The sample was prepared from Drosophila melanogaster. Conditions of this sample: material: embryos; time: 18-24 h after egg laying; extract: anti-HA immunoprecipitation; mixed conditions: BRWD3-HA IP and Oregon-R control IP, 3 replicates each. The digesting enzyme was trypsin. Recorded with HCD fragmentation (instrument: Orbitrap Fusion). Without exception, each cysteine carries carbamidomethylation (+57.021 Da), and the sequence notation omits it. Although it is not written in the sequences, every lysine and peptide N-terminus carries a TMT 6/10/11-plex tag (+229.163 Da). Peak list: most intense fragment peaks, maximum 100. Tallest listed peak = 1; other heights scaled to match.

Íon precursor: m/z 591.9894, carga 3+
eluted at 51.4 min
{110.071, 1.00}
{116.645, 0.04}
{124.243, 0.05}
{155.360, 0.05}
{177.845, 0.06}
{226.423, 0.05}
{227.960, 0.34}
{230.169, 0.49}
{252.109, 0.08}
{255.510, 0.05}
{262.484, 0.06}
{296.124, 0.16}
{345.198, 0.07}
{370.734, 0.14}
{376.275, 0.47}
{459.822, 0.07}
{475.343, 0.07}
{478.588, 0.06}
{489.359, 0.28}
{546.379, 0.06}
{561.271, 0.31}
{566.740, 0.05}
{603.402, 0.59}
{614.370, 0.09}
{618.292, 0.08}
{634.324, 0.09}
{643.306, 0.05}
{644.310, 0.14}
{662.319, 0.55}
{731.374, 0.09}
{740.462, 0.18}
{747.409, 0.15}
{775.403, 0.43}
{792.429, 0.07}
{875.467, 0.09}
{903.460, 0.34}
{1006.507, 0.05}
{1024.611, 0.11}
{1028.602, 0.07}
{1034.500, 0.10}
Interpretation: DTDTLQMHNIK - secure
PTMs: only the fixed ones | Formula: C70[13C]8H130N18[15N]2O24S | Monoisotopic mass: 1772.9497 Da | Error: -1.9 ppm | Matched intensity: 77% | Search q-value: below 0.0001 | Source protein: Ubiquilin-like protein (Ubqn, Q9VWD9) | Protein's organism: Drosophila melanogaster | Precursor neutral mass: 1772.946 Da
Fragment ions: 376.275 -> y1 +K, 489.359 -> y2 +I, 603.402 -> y3 +N, 740.462 -> y4 +H, 370.734 -> y4^2+, 345.198 -> b1 +D, 561.271 -> b3 +TD, 662.319 -> b4 +T, 775.403 -> b5 +L, 903.460 -> b6 +Q, 1034.500 -> b7 +M, 643.306 -> b9^2+ +HN, 644.310 -> b4-H2O, 634.324 -> a4, 747.409 -> a5, 875.467 -> a6, 1006.507 -> a7, 252.109 -> int HN, 110.071 -> imm(H), 230.169 -> whole tag